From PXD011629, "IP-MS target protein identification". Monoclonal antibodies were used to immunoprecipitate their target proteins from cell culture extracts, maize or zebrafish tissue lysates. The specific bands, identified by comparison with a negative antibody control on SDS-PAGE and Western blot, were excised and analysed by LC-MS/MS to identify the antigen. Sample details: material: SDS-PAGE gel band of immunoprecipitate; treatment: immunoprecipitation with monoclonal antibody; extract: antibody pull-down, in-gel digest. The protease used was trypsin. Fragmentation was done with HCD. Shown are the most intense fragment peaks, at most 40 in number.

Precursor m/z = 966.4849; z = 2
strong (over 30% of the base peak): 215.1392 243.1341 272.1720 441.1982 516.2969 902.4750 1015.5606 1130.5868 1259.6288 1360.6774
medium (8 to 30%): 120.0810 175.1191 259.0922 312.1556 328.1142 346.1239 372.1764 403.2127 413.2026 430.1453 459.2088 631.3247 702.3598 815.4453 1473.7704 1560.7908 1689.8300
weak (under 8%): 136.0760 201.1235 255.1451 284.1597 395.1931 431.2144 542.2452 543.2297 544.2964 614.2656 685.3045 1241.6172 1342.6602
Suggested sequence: IEESITEDLSLADLMPR
Confidence in the match: very high
Modified residues: none
Molecular formula: C82H138N20O31S
Explained intensity: 90%
Bond coverage: 15 of 16
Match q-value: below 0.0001
Taxon: Homo sapiens
Order not fixed by the main ion series: I1-E2
Ions assigned: 175.1191 y1 | 201.1235 internal SI | 215.1392 a2 | 243.1341 b2 | 255.1451 y2-NH3 | 259.0922 internal EE | 272.1720 y2 | 328.1142 internal EES-H2O | 346.1239 internal EES | 372.1764 b3 | 403.2127 y3 | 431.2144 a4 | 441.1982 b4-H2O | 459.2088 b4 | 516.2969 y4 | 631.3247 y5 | 702.3598 y6 | 815.4453 y7 | 902.4750 y8 | 1015.5606 y9 | 1130.5868 y10 | 1241.6172 y11-H2O | 1259.6288 y11 | 1342.6602 y12-H2O | 1360.6774 y12 | 1473.7704 y13 | 1560.7908 y14 | 1689.8300 y15